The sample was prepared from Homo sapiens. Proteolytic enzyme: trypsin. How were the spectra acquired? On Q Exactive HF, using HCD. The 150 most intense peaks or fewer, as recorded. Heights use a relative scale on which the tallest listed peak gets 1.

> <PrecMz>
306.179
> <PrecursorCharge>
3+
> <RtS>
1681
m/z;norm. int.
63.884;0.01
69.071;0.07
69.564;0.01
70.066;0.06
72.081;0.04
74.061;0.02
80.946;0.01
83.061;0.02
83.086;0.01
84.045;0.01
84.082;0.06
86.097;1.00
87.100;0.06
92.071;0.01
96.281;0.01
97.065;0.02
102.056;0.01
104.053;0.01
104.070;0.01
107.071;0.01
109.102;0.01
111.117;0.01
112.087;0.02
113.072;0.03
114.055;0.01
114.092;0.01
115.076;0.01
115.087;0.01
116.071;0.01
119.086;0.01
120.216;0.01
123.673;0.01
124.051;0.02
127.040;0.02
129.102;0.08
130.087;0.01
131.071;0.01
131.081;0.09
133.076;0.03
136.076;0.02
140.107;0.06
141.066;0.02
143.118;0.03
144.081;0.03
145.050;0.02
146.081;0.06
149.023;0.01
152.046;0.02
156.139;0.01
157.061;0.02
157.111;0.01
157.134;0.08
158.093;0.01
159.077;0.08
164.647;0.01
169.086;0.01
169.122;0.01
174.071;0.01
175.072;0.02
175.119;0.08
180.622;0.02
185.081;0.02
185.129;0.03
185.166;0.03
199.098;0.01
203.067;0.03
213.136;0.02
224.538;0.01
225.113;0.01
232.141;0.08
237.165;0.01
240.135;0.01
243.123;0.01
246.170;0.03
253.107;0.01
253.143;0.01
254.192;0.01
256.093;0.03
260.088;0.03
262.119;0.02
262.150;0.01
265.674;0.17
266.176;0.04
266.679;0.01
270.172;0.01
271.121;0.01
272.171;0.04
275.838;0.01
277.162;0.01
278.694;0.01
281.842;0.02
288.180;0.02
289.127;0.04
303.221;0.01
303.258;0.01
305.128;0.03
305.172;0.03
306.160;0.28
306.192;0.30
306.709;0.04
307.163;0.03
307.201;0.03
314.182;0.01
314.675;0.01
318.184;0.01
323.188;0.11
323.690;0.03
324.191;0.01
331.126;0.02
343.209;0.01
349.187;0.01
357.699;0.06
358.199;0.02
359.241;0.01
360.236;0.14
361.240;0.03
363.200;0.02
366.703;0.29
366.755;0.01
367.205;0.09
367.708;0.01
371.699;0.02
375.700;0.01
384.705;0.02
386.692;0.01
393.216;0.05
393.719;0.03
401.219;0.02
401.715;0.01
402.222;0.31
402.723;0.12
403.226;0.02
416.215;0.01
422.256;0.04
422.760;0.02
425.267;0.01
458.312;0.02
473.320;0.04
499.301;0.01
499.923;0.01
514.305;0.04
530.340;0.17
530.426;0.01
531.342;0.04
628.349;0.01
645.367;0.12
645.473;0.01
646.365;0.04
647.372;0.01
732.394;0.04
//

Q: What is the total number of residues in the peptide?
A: It contains 9 residues.

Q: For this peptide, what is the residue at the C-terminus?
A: Arginine (R)

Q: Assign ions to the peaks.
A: 86.097 is imm. L/I | 402.222 is y8^2 | 366.703 is y7^2 | 265.674 is y5^2 | 530.340 is y5 | 360.236 is y3 | 402.723 is y8^2 isotope | 645.367 is y6 | 323.188 is y6^2 | 131.081 is AS-CO internal | 367.205 is y7^2 isotope | 175.119 is y1 | 232.141 is y2 | 157.134 is a2 | 159.077 is AS internal | 84.082 is imm. K-NH3 | 357.699 is y7-H2O^2 | 87.100 is imm. L/I isotope | 393.216 is y8-H2O^2 | 732.394 is y7 | 266.176 is y5^2 isotope | 646.365 is y6 isotope | 473.320 is y4 | 531.342 is y5 isotope | 203.067 is SD internal | 361.240 is y3 isotope | 323.690 is y6^2 isotope | 260.088 is SDG internal | 393.719 is y8-H2O^2 isotope | 185.129 is b2 | 363.200 is b8-NH3^2 | 403.226 is y8^2 2nd isotope | 331.126 is ASDG internal | 141.066 is AS-H2O internal | 112.087 is imm. R-NH3 | 175.072 is SD-CO internal | 358.199 is y7-H2O^2 isotope | 180.622 is y3^2 | 314.182 is y6-H2O^2 | 158.093 is y1-NH3 | 367.708 is y7^2 2nd isotope | 314.675 is y6-NH3^2 | 237.165 is y4^2 | 343.209 is y3-NH3 | 647.372 is y6 2nd isotope | 324.191 is y6^2 2nd isotope | 628.349 is y6-NH3 | 266.679 is y5^2 2nd isotope

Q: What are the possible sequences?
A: IASDGLKGR - 0.99

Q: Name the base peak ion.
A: Peak at m/z 86.097, assigned imm. L/I: the immonium ion of leucine or isoleucine.

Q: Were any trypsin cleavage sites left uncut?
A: 1 (after K7).

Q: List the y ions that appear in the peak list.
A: y1, y2, y3, y4, y5, y6, y7 and y8.

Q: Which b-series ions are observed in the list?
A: b2.